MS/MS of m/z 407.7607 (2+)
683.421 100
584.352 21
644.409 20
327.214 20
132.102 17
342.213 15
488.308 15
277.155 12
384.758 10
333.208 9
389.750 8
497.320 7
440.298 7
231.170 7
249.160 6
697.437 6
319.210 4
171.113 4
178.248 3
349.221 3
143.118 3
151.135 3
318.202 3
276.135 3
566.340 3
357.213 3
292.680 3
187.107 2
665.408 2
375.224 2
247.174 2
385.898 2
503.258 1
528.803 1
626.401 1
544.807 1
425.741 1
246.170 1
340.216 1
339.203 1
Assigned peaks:
  132.102 y1
  231.170 y2
  318.202 y3
  375.224 y4
  488.308 y5
  644.409 y6
  171.113 b2
  327.214 b3
  440.298 b4
  497.320 b5
  584.352 b6
  292.680 b6++
  683.421 b7
  342.213 b7++
  357.213 y4-H2O
  626.401 y6-H2O
  566.340 b6-H2O
  665.408 b7-H2O
  333.208 b7-H2O++
  143.118 a2
  187.107 SV internal
Possible identities:
1) AVRIGSVL | 99%
Mods: none | Formula: C36H67N11O10 | Calculated monoisotopic mass: 813.5072 Da | Precursor error: -0.5 ppm | Intensity explained: 79% | Cleavages seen: 6 of 7 | Protein: RNA polymerase II subunit A C-terminal domain phosphatase (CTDP1, Q9Y5B0) | Position in protein: 42-49 | Observed mass: 813.507 Da | Stretches of unproven order: A1-V2

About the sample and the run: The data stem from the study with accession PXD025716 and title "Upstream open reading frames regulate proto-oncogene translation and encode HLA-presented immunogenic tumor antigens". The sample comes from Homo sapiens. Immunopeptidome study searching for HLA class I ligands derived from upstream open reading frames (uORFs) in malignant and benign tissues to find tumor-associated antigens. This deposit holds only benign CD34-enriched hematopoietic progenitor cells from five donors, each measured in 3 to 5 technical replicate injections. The sample: material: CD34-enriched hematopoietic progenitor cells from mobilized blood; clinical group: benign (no hematological malignancy); extract: HLA class I peptides (W6/32 immunoaffinity); method: nano-LC-MS/MS, Orbitrap Fusion Lumos, CID, positive. Protease digestion: not performed. Fragmentation was carried out by CID.